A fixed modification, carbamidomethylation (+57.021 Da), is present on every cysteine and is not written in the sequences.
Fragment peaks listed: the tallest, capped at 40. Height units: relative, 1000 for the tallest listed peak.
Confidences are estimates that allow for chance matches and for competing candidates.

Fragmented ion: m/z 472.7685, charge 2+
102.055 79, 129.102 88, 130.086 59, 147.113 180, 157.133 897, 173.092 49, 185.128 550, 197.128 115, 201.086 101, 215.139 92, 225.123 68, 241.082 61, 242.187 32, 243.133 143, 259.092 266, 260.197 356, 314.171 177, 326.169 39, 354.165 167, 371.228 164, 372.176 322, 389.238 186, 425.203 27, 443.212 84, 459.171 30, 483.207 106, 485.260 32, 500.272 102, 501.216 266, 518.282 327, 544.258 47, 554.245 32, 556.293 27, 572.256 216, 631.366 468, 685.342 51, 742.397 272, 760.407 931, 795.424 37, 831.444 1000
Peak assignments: 147.113 is y1; 260.197 is y2; 389.238 is y3; 518.282 is y4; 631.366 is y5; 760.407 is y6; 831.444 is y7; 185.128 is b2; 314.171 is b3; 556.293 is b5; 685.342 is b6; 129.102 is y1-H2O; 130.086 is y1-NH3; 242.187 is y2-H2O; 371.228 is y3-H2O; 500.272 is y4-H2O; 742.397 is y6-H2O; 157.133 is a2; 173.092 is int(AE-CO); 201.086 is int(AE); 215.139 is int(EI-CO); 225.123 is int(EI-H2O); 241.082 is int(EE-H2O); 243.133 is int(EI); 259.092 is int(EE); 354.165 is int(EIE-H2O); 372.176 is int(EIE); 443.212 is int(AEIE); 485.260 is int(IEEI); 501.216 is int(EIEE); 102.055 is Imm-E
Possible identities:
  LAEIEEIK (prob. 0.99)
Modifications: none
Elemental formula: C42H73N9O15
Error: -0.2 ppm
Residues whose order the peaks leave open: none

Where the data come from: The proteins had been digested by trypsin. Instrument = Orbitrap Fusion Lumos.